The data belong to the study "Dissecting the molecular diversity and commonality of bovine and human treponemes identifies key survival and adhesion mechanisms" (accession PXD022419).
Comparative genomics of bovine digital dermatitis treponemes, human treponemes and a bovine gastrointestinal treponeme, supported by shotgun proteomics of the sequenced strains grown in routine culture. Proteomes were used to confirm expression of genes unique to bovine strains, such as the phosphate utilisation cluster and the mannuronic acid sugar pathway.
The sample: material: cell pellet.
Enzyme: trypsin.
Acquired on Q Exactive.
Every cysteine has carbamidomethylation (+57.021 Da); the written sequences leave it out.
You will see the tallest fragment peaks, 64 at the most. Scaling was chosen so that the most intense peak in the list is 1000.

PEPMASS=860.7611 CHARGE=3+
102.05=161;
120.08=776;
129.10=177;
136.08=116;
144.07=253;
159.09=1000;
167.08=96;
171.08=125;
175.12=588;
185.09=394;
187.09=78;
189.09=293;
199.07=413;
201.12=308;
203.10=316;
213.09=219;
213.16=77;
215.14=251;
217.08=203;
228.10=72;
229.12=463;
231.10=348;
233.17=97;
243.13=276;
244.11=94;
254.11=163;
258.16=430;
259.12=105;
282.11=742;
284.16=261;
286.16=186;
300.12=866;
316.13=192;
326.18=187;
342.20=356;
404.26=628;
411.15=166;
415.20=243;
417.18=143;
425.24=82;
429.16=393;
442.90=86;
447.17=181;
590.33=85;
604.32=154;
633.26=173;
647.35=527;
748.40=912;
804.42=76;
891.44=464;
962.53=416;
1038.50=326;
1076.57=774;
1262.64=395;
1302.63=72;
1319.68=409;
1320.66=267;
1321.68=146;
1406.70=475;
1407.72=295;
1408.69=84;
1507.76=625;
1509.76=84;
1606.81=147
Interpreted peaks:
m/z 102.05: immonium E
m/z 159.09: immonium W
m/z 175.12: y1
m/z 185.09: int TT-H2O
m/z 189.09: a2
m/z 199.07: b2-H2O
m/z 201.12: int VT
m/z 203.10: int TT
m/z 213.09: int TE-H2O
m/z 213.16: int LV
m/z 215.14: int TL
m/z 217.08: b2
m/z 229.12: int VE
m/z 231.10: int TE
m/z 243.13: int EL
m/z 244.11: int GW
m/z 258.16: int WV-CO
m/z 286.16: int WV
m/z 300.12: b3-H2O
m/z 316.13: int EW
m/z 342.20: int VEL
m/z 404.26: y3
m/z 415.20: int EWV
m/z 417.18: int TEW
m/z 429.16: b4-H2O
m/z 447.17: b4
m/z 590.33: y5
m/z 633.26: b5
m/z 647.35: y6
m/z 748.40: y7
m/z 962.53: y9
m/z 1076.57: y10
m/z 1262.64: y11
m/z 1302.63: y12-NH3
m/z 1319.68: y12
m/z 1406.70: y13
m/z 1507.76: y14
m/z 1606.81: y15
First choice: DTTEWVELVTSGWNTLTGADTKR [99%]
Mods: none; Formula: C112H174N30O40; Cleavages seen: 15 of 22; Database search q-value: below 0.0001